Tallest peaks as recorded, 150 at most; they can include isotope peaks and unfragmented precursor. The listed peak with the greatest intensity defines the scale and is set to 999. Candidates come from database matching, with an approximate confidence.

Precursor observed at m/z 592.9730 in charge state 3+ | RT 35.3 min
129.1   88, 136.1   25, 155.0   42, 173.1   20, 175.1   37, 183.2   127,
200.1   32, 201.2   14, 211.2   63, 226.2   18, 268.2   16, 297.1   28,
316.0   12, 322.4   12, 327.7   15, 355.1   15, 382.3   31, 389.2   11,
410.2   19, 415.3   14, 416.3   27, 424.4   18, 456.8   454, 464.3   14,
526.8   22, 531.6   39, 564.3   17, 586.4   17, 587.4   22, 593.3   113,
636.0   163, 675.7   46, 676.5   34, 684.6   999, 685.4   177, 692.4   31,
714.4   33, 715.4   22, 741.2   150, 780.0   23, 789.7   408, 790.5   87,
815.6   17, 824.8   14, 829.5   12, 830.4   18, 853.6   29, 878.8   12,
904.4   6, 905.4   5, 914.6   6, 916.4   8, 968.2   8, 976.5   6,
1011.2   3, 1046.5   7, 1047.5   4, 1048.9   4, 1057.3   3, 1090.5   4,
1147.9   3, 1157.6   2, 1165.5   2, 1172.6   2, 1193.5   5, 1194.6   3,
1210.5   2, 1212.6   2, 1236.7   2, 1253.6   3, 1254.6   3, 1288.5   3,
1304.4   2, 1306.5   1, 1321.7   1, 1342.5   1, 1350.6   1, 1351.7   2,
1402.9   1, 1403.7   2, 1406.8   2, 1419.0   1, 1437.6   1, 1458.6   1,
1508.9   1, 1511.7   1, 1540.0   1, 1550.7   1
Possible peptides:
1) AGAPLPPTRSDSYAAFR (confidence 0.99)
Mods: none
Formula: C79H121N23O24
Calculated mass: 1775.8955 Da
Mass error: +0.9 ppm
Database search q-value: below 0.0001
Taxon: Mus musculus
Neutral mass: 1775.897 Da
Residues whose order the peaks leave open: P7-D11, S12-F16
Annotated peaks:
129.1  b2+
136.1  immonium Y
175.1  y1+
183.2  b3-NH3+
200.1  b3+
297.1  b4+
382.3  a5+
456.8  y12+++
526.8  y14+++
636.0  y11++
684.6  y12++
714.4  y6+
741.2  y13++
789.7  y14++
853.6  y16++

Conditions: Derived from Mus musculus. Experimental condition: strain: TX1072 female embryonic stem cell line or derived clone; material: embryonic stem cell nuclear extract; extract: anti-FLAG immunoprecipitation, on-bead digest. Protein cleavage by trypsin. The measurements used Orbitrap Fusion as the mass spectrometer and HCD for fragmentation. The fragment scans are low resolution (about ±0.5 m/z).